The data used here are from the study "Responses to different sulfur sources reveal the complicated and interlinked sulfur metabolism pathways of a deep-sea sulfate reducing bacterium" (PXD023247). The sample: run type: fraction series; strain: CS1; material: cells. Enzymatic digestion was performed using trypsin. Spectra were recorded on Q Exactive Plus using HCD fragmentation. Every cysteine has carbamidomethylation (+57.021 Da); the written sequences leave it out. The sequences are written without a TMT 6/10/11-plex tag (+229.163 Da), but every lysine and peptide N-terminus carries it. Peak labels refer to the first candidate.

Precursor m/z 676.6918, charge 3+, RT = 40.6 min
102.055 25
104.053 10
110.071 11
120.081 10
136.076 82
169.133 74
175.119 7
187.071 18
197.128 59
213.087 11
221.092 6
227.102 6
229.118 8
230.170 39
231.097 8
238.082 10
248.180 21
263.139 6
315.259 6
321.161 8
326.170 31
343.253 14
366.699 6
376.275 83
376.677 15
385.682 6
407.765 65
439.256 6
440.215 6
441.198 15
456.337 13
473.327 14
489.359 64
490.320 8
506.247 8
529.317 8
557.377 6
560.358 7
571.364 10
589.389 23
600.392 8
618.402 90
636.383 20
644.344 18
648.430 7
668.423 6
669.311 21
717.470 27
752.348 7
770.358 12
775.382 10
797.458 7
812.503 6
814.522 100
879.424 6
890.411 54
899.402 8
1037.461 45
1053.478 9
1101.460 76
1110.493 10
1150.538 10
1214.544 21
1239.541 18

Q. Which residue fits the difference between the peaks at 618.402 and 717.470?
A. The gap amounts to 99.068; the matching residue is valine (V) at residue mass 99.068.

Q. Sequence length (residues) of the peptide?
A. The peptide is 13 residues long.

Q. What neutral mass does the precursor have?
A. With 1.00728 as the proton mass, (m/z − 1.00728) × 3 = 2027.054 Da.

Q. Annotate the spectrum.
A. {"376.275": "y1 +K", "489.359": "y2 +I", "618.402": "y3 +E", "717.470": "y4 +V", "814.522": "y5 +P", "407.765": "y5++", "506.247": "b2 +M[Oxidation]E", "669.311": "b3 +Y", "770.358": "b4 +T", "899.402": "b5 +E", "1101.460": "b7 +SD", "1214.544": "b8 +I", "600.392": "y3-H2O", "752.348": "b4-H2O", "1037.461": "b7-CH4SO", "1150.538": "b8-CH4SO", "169.133": "internal PV-CO", "197.128": "internal PV", "213.087": "internal TE-H2O", "229.118": "internal DI", "231.097": "internal TE", "326.170": "internal DIP", "439.256": "internal IPVE", "102.055": "Imm-E", "104.053": "Imm-M", "136.076": "Imm-Y", "230.170": "whole tag"}

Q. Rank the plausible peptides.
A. M[Oxidation]EYTESDIPVEIK
Assignment confidence: 99%
Lower-ranked matches: none

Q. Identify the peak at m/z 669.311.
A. For m/z 669.311, the assignment is b3: the first 3 residues (MEY), charge 1+.

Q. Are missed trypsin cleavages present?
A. There are none.

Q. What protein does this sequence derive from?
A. Uncharacterized protein (DQK91_11690, A0A6P1ZI58), residues 17 to 29.